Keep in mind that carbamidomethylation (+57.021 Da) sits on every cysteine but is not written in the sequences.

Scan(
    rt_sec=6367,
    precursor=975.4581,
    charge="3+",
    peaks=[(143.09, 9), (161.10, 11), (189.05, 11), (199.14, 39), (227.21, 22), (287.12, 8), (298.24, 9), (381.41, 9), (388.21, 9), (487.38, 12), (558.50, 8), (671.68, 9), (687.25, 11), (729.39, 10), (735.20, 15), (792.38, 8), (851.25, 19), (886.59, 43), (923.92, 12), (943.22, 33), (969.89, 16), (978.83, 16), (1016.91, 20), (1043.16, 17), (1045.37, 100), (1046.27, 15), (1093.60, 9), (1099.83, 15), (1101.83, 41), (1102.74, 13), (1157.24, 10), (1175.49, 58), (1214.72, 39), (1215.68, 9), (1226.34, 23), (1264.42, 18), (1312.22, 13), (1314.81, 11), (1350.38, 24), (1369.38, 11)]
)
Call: STNGDTFLGGEDFDNRVVEYLTAEFK
Confidence: 90%
Mods: none; Formula: C129H190N32O46; Calculated monoisotopic mass: 2923.3512 Da; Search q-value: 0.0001; Precursor neutral mass: 2923.352 Da; Order not fixed by the main ion series: S1-T2, N3-T6, G10-E11, D12-F13, D14-L21, T22-K26
Annotated peaks: 1045.37 y18(2+), 1175.49 y20(2+), 1101.83 y19(2+), 1016.91 y17(2+), 923.92 y15(2+), 189.05 b2, 161.10 a2, 671.68 b13(2+), 298.24 y5(2+), 792.38 y13(2+)

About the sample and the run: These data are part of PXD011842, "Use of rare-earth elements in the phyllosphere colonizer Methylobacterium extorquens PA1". organism=Methylorubrum extorquens PA1. The sample was digested using trypsin. Spectra were recorded on Orbitrap Fusion using HCD fragmentation. The fragment scans are low resolution (about ±0.5 m/z).